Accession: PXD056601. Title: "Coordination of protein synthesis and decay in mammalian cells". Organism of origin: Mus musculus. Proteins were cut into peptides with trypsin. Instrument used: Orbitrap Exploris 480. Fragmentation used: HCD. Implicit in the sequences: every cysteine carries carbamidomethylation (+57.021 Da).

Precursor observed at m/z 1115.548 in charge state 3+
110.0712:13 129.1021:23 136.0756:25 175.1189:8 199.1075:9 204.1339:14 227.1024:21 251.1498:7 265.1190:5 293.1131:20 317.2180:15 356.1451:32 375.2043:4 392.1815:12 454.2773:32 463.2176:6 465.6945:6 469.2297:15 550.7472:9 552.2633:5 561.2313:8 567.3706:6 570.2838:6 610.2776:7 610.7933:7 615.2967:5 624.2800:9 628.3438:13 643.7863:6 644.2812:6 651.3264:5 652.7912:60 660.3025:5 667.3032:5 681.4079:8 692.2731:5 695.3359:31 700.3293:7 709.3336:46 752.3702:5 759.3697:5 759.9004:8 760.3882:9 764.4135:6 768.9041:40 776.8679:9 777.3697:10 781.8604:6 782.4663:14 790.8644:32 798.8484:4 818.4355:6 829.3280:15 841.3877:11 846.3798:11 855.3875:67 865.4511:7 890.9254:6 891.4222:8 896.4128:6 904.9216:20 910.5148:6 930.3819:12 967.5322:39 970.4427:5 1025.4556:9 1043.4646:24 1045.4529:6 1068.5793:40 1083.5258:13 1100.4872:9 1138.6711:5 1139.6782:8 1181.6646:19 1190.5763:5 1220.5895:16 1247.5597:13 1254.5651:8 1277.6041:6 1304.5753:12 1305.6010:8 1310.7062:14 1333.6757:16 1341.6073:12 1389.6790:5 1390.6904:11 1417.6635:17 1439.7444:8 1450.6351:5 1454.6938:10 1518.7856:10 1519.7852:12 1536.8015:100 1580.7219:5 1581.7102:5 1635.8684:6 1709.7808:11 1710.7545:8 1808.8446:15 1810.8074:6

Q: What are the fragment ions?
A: 110.07 [immonium H]; 129.10 [y1-H2O]; 136.08 [immonium Y]; 199.11 [int PE-CO]; 204.13 [y2]; 227.10 [int PE]; 251.15 [int IH]; 265.12 [int YE-CO]; 293.11 [int YE]; 317.22 [y3]; 356.15 [int PEE]; 375.20 [int IGFG]; 392.18 [int YEV]; 454.28 [y4]; 463.22 [int GIYE]; 465.69 [b8^2]; 469.23 [int PEEL]; 550.75 [b10^2]; 561.23 [b5]; 624.28 [b11^2]; 643.79 [b12-H2O^2]; 644.28 [b12-NH3^2]; 652.79 [b12^2]; 681.41 [y6]; 692.27 [b6]; 700.33 [b13-H2O^2]; 709.33 [b13^2]; 759.90 [y14-H2O^2]; 760.39 [y14-NH3^2]; 768.90 [y14^2]; 781.86 [b14-H2O^2]; 790.86 [b14^2]; 818.44 [y15^2]; 829.33 [b7]; 846.38 [b15-H2O^2]; 855.39 [b15^2]; 896.41 [b16-NH3^2]; 904.92 [b16^2]; 910.51 [y8]; 930.38 [b8]; 967.53 [y9]; 1025.46 [b9-H2O]; 1043.46 [b9]; 1068.58 [y10]; 1100.49 [b10]; 1181.66 [y11]; 1247.56 [b11]; 1304.58 [b12]; 1310.71 [y12]; 1417.66 [b13]; 1439.74 [y13]; 1518.79 [y14-H2O]; 1519.79 [y14-NH3]; 1536.80 [y14]; 1580.72 [b14]; 1635.87 [y15]; 1709.78 [b15]; 1808.84 [b16]

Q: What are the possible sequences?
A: KMGEDMHTIGFGIYEVPEELTGQTNIHLGK (99%)